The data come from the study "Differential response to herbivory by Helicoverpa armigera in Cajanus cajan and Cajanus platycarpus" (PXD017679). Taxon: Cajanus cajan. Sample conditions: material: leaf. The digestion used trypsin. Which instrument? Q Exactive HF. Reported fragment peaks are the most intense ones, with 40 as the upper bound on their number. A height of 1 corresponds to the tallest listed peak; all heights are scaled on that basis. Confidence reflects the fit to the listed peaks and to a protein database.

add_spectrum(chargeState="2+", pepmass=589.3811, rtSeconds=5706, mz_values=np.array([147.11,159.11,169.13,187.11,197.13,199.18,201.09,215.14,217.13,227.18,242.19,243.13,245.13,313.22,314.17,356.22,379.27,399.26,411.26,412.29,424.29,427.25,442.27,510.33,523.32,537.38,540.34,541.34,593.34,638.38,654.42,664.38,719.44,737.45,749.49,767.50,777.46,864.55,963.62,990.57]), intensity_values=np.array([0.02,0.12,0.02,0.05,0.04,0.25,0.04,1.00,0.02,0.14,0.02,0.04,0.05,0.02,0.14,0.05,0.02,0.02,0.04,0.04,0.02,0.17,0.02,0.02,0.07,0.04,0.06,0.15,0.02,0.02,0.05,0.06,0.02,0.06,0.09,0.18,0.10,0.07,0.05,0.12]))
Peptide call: ILEALKVPVPV (almost certain, 99%)
Theoretical neutral mass: 1176.7482 Da | Precursor mass error: -0.5 ppm | Backbone bonds with an ion: 8 of 10 | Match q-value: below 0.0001 | Protein match: NAD-dependent epimerase/dehydratase domain-containing protein (KK1_006846, A0A151U4L8) | Protein positions: 393-403
Explained peaks:
215.14: y2
411.26: y4
510.33: y5
227.18: b2
356.22: b3
427.25: b4
540.34: b5
767.50: b7
864.55: b8
963.62: b9
197.13: y2-18
749.49: b7-18
199.18: a2
399.26: a4
201.09: int EA
242.19: int LK
243.13: int LE
313.22: int ALK
314.17: int LEA
412.29: int ALKV
424.29: int KVPV
442.27: int EALK
Probably co-isolated: SVGGVLALAFSR (2+, m/z 588.84): b2 187.11, y5 593.34, y6 664.38, y7 777.46, y10 990.57